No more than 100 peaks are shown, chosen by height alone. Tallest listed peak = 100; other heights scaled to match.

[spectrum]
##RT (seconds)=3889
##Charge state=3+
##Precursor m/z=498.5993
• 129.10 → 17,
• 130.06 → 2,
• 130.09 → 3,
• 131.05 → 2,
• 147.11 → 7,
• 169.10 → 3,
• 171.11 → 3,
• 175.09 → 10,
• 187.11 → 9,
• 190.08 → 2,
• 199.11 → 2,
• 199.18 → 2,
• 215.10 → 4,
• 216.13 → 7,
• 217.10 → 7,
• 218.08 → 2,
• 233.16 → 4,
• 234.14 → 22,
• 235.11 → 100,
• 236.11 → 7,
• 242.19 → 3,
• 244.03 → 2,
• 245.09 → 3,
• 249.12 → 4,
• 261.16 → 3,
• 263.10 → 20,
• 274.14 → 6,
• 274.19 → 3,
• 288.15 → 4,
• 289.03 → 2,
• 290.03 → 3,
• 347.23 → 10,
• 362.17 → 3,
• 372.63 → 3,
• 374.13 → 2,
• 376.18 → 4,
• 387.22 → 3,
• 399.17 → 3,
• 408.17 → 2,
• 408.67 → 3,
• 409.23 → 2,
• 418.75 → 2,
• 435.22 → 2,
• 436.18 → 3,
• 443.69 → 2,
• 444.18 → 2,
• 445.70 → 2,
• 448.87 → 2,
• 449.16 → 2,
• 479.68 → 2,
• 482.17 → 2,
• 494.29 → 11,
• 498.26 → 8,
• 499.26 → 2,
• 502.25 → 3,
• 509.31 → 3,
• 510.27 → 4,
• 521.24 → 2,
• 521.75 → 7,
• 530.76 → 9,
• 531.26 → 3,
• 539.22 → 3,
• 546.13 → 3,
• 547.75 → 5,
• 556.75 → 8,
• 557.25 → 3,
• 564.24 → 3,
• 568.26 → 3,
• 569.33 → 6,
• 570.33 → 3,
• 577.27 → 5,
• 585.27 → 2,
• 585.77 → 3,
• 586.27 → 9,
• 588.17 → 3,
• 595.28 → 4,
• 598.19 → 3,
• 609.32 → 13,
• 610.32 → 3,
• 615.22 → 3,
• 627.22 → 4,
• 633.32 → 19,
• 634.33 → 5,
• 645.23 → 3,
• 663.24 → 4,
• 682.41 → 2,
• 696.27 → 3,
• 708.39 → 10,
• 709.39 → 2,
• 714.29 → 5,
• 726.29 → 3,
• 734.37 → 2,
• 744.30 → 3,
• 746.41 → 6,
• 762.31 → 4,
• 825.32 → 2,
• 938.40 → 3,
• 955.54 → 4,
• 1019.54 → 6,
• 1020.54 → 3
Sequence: VDFLSK(+58.01)LPEM(+15.99)LK
Match confidence: speculative
Other candidates: VDFLSK(+58.01)LP(+15.99)EMLK - speculative
Positional isomers that this scan does not fully resolve.
Explained peaks for the first candidate: {"129.10": "y1-H2O", "130.09": "y1-NH3", "147.11": "y1", "187.11": "a2", "215.10": "b2", "242.19": "y2-H2O", "362.17": "b3", "510.27": "y8^2", "569.33": "y5-CH4SO", "570.33": "y5-CH4SO M+1", "633.32": "y5", "634.33": "y5 M+1", "682.41": "y6-CH4SO", "746.41": "y6", "955.54": "y8-CH4SO", "1019.54": "y8", "1020.54": "y8 M+1"}

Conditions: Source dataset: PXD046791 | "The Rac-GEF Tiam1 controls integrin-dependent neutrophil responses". Sample: Mus musculus. The study asks how the Rac-GEF Tiam1 controls neutrophil adhesion, migration and effector responses. Proteins binding nucleotide-free GST-Rac1-G15A were pulled down from fMLP-stimulated wild type and Tiam1 knockout mouse neutrophils and identified by mass spectrometry. Recorded for this sample: material: neutrophils; treatment: fMLP; bait GST-Rac1-G15A; extract: GST-Rac1-G15A pull-down, high-pH reversed-phase fractions. Proteins were proteolysed with trypsin. Acquisition: HCD on Orbitrap Fusion Lumos.